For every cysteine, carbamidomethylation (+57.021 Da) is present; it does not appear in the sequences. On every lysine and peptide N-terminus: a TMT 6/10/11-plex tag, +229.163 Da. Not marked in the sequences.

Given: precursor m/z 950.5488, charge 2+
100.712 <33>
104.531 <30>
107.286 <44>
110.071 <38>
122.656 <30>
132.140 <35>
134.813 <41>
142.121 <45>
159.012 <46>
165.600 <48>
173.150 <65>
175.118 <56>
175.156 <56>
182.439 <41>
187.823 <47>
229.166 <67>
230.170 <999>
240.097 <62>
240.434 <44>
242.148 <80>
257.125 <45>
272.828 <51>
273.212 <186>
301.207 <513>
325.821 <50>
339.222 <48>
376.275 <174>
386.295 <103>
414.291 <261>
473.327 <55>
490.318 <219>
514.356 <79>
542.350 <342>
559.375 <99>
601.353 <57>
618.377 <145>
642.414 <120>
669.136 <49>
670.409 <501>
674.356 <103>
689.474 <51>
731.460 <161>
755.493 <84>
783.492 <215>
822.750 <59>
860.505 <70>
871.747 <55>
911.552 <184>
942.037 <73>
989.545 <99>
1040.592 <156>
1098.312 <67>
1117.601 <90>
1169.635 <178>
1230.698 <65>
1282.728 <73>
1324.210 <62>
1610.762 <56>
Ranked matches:
1. ALQQLQEELQNK (0.99)
Mods: only the fixed ones
Chemical formula: C77[13C]8H144N20[15N]2O26
Calculated monoisotopic mass: 1899.0831 Da
Error: -0.0 ppm
Backbone bonds with an ion: 11 of 11
Protein match: Myomegalin (PDE4DIP, Q5VU43)
Protein's organism: Homo sapiens
Observed mass: 1899.083 Da
Residues the ladder does not order: none
Fragment matches:
230.170 → whole tag
242.148 → int LQ
257.125 → int QQ
273.212 → a1+
301.207 → b1+
376.275 → y1+
386.295 → a2+
414.291 → b2+
490.318 → y2+
514.356 → a3+
542.350 → b3+
601.353 → y3-NH3+
618.377 → y3+
642.414 → a4+
670.409 → b4+
731.460 → y4+
755.493 → a5+
783.492 → b5+
860.505 → y5+
911.552 → b6+
942.037 → parent-NH3++
989.545 → y6+
1040.592 → b7+
1117.601 → y7+
1169.635 → b8+
1230.698 → y8+
1282.728 → b9+

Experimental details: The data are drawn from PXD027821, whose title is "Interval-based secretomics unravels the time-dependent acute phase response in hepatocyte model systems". The biological material was derived from Homo sapiens. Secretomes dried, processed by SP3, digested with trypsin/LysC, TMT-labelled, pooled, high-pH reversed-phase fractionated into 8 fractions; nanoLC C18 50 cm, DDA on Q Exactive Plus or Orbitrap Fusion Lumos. The sample: material: secretome (cell culture supernatant). The digesting enzyme was trypsin.